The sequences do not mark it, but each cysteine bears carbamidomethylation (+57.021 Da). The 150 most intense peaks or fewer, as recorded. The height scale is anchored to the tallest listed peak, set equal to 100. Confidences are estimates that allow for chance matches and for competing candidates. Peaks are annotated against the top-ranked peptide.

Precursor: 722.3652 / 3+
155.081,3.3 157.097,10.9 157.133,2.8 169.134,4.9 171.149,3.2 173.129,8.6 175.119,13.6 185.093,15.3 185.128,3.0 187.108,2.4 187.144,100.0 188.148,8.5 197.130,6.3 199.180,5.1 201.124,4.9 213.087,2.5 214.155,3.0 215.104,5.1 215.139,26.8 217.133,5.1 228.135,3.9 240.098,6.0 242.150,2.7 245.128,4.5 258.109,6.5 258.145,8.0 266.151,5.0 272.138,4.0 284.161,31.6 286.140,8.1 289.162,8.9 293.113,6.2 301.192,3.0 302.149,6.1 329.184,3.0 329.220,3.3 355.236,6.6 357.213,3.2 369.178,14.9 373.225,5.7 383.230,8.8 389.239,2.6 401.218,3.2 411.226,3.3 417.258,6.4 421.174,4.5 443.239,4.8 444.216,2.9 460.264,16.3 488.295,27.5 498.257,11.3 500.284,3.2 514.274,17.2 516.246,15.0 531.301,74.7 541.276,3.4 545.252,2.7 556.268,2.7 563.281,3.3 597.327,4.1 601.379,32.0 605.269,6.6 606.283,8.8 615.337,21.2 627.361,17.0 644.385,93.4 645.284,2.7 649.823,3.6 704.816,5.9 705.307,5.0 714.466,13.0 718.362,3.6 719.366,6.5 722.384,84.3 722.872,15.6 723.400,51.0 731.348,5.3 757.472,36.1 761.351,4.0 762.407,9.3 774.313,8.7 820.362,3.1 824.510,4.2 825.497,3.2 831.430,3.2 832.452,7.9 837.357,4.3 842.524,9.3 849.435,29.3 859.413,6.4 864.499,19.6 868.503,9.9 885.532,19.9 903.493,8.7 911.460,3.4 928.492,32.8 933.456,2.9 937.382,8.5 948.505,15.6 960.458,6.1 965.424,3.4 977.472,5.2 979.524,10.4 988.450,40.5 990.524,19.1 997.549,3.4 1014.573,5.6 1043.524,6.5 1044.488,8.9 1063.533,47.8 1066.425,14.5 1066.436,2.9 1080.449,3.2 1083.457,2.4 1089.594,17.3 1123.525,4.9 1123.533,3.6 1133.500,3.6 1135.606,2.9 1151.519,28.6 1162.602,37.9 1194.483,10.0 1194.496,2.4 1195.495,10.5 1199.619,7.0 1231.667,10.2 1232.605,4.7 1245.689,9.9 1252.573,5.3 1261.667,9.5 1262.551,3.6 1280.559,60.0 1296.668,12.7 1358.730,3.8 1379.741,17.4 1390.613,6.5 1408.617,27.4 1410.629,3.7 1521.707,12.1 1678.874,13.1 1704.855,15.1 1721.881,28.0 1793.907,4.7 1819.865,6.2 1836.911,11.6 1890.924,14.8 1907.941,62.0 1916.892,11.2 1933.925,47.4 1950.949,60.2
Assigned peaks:
175.119 → y1 +R
289.162 → y2 +N
460.264 → y3 +K(carb)
531.301 → y4 +A
266.151 → y4^2+
644.385 → y5 +I
757.472 → y6 +L
885.532 → y7 +Q
1014.573 → y8 +E
1721.881 → y13
1836.911 → y14 +D
1950.949 → y15 +N
215.139 → b2 +TL
329.184 → b3 +N
731.348 → b6 +DMR
859.413 → b7 +Q
988.450 → b8 +E
1151.519 → b9 +Y
1280.559 → b10 +E
1408.617 → b11 +Q
704.816 → b11^2+
1521.707 → b12 +L
761.351 → b12^2+
272.138 → y2-NH3
443.239 → y3-NH3
514.274 → y4-NH3
627.361 → y5-NH3
868.503 → y7-NH3
997.549 → y8-NH3
1704.855 → y13-NH3
1819.865 → y14-NH3
1933.925 → y15-NH3
197.130 → b2-H2O
1133.500 → b9-H2O
1262.551 → b10-H2O
1390.613 → b11-H2O
187.144 → a2
960.458 → a8
1123.525 → a9
1252.573 → a10
157.133 → int. IA-CO
185.128 → int. IA
214.155 → int. QL-CO
228.135 → int. LN
240.098 → int. QE-H2O
242.150 → int. QL
258.109 → int. QE
293.113 → int. EY
355.236 → int. QLI
421.174 → int. QEY
545.252 → int. MRQE
188.148 → a2 iso1
Peptide: TLNDMRQEYEQLIAK(carb)NR [0.90]
Elemental formula: C90H149N29O31S
Error: +2.0 ppm
Matched intensity: 46%
Cleavages seen: 14 of 16
Source protein: Keratin, type I cytoskeletal 9 (KRT9, P35527)
Taxon: Homo sapiens
Stretches of unproven order: T1-L2, M5-R6

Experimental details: The sample comes from Enterobacter cloacae. The digest was prepared with trypsin. Spectrometer: Q Exactive Plus. Fragment m/z values are singly charged equivalents where a charge could be assigned, and as recorded otherwise.